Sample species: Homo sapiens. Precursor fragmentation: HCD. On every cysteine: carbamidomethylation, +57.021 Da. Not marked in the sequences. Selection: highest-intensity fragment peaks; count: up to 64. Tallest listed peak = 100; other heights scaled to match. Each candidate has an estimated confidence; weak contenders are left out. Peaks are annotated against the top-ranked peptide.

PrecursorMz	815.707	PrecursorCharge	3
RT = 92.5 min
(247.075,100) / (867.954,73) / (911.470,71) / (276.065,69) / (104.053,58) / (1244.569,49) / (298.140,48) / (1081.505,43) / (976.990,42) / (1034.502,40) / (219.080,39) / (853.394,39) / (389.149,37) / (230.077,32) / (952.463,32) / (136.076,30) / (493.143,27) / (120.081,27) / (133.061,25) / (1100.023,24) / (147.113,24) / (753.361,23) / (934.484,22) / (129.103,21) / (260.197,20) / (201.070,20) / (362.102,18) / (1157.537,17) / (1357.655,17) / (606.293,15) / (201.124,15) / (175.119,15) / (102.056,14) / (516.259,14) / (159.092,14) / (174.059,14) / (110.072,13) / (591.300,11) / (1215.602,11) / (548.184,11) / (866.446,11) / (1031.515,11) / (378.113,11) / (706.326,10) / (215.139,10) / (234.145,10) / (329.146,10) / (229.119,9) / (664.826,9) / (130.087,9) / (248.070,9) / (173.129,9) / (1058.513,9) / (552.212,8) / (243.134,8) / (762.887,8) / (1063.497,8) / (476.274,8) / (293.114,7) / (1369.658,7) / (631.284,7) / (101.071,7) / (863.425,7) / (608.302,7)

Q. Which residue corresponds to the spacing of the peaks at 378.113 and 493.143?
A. Delta = 115.030; match: aspartate (D) (residue mass 115.027).

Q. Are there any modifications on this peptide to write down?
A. No modification to report.

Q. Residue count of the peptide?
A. Length: 20 residues.

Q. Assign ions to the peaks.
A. 147.113 -> y_1 +K | 260.197 -> y_2 +L | 606.293 -> y_5 +GCE | 753.361 -> y_6 +F | 866.446 -> y_7 +L | 762.887 -> y_12 2+ | 867.954 -> y_14 2+ +PL | 911.470 -> y_15 2+ +S | 976.990 -> y_16 2+ +M | 1034.502 -> y_17 2+ +D | 1100.023 -> y_18 2+ +M | 1157.537 -> y_19 2+ +D | 247.075 -> b_2 +MD | 378.113 -> b_3 +M | 493.143 -> b_4 +D | 129.103 -> y_1-H2O | 130.087 -> y_1-NH3 | 219.080 -> a_2 | 215.139 -> internal EL-CO | 243.134 -> internal EL | 362.102 -> internal DMD | 101.071 -> imm(Q) | 102.056 -> imm(E) | 104.053 -> imm(M) | 120.081 -> imm(F) | 136.076 -> imm(Y)

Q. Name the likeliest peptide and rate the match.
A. MDMDMSPLRPQNYLFGCELK (very strong)

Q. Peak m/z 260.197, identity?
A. m/z 260.197 corresponds to y_2, i.e. the last 2 residues (LK), charge 1+.

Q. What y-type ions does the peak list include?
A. y1, y2, y5, y6, y7, y12, y14, y15, y16, y17, y18 and y19.

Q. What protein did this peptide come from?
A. Nucleophosmin (NPM1, P06748), residues 5 to 24.